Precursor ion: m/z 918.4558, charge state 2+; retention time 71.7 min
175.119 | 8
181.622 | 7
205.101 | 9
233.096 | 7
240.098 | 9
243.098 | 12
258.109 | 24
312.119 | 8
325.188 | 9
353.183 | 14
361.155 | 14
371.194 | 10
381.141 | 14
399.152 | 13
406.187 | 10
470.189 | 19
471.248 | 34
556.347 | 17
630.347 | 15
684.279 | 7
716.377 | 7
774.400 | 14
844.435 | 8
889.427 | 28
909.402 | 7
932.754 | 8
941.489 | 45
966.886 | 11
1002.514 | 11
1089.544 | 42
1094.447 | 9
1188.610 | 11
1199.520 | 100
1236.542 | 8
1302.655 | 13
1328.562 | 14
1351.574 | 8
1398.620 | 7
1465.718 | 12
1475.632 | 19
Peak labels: 630.347 [y6], 774.400 [y8 +GS], 889.427 [y9 +N[Deamidated]], 1002.514 [y10 +I], 1089.544 [y11 +S], 1188.610 [y12 +V], 1302.655 [y13 +N], 1465.718 [y14 +Y], 258.109 [b2 +EQ], 371.194 [b3 +I], 240.098 [b2-H2O], 353.183 [b3-H2O]
Suggested sequence: EQIYNVSIN[Deamidated]GSPLADSK
Estimated probability: 0.99
Chemical formula: C79H126N20O30; Explained intensity: 32%; Bond coverage: 9 of 16; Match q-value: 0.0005; Protein match: Borealin (Cdca8, A0A8C2LQF1); Residues: 207-223; Neutral mass: 1834.897 Da

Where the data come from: Sample organism: Cricetulus griseus. Conditions of this sample: strain: CHO-K1GS (non-antibody producing); material: cell pellet; medium: CD FortiCHO with 4 mM L-glutamine; treatment: cycloheximide before harvest; dose: 100 µg/ml for 5 min; time: 96 h (exponential phase). The peptides come from proteins digested with trypsin. Acquisition: HCD on Orbitrap Eclipse.